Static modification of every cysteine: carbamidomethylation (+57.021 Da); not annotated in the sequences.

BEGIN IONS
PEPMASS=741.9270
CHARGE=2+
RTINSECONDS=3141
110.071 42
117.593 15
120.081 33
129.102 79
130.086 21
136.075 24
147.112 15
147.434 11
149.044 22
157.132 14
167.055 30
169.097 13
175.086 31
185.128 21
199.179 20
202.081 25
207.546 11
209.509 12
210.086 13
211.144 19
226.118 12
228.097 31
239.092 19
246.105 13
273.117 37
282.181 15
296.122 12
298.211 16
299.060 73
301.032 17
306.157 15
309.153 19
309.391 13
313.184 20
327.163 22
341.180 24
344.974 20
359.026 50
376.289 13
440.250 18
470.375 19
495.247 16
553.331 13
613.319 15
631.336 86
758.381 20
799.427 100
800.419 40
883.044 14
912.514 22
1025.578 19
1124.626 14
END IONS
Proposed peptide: ASSIVILPAPAGTSAK 90%
PTMs: none
Molecular formula: C66H115N17O21
Calculated mass: 1481.8453 Da
Precursor error: -4.0 ppm
Explained intensity: 39%
Cleavages seen: 6 of 15
Protein match: Uncharacterized protein (NITMOv2_2263, A0A0K2GCT6)
Location: 27-42
Protein's organism: Nitrospira moscoviensis
Assignments: y9 at 799.427, y7 at 631.336, y1-H2O at 129.102, b3-H2O at 228.097, b4-H2O at 341.180, y10 at 912.514, int(PAGT) at 327.163, y1-NH3 at 130.086, y11 at 1025.578, b5-H2O at 440.250, y7-H2O at 613.319, y1 at 147.112, int(LPA) at 282.181, b6-H2O at 553.331, b3 at 246.105, int(PAG) at 226.118

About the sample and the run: Organism: Nitrospira moscoviensis. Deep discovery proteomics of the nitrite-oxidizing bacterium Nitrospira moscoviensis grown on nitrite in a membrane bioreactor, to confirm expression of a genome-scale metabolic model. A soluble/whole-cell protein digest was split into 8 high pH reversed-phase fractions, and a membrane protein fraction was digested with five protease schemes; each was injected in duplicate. Recorded for this sample: run type: fraction series; strain: M-1; genome: NZ_CP011801.1; material: cells; medium: NOB mineral salts medium with nitrite; setting: membrane bioreactor, steady state; extract: soluble protein fraction, high pH reversed-phase fractionated; fraction: high pH fraction 6. The proteins had been digested by trypsin. Source instrument: Q Exactive.